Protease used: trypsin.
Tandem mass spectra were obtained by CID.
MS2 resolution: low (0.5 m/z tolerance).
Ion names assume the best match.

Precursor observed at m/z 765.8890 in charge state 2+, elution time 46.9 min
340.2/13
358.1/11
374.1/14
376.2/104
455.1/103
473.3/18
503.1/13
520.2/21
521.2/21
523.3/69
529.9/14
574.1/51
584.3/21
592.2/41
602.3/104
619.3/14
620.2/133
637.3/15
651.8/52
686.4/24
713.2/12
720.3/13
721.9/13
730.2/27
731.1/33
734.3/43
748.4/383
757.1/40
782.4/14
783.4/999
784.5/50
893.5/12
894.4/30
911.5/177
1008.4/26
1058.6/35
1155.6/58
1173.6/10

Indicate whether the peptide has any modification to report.
Yes, it is modified: a TMT 6/10/11-plex tag on K10.

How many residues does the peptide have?
It contains 10 residues.

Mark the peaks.
376.2 -> y1; 523.3 -> y2; 686.4 -> y3; 783.4 -> y4; 911.5 -> y5; 1058.6 -> y6; 651.8 -> y8^2; 620.2 -> b5; 748.4 -> b6; 1008.4 -> b8; 894.4 -> y5-NH3; 455.1 -> b4-H2O; 602.3 -> b5-H2O; 730.2 -> b6-H2O; 731.1 -> b6-NH3; 592.2 -> a5; 757.1 -> precursor-H2O^2; 784.5 -> y4 M+1

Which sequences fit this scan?
EVEDFQPYFK(tmt)
Confidence: very high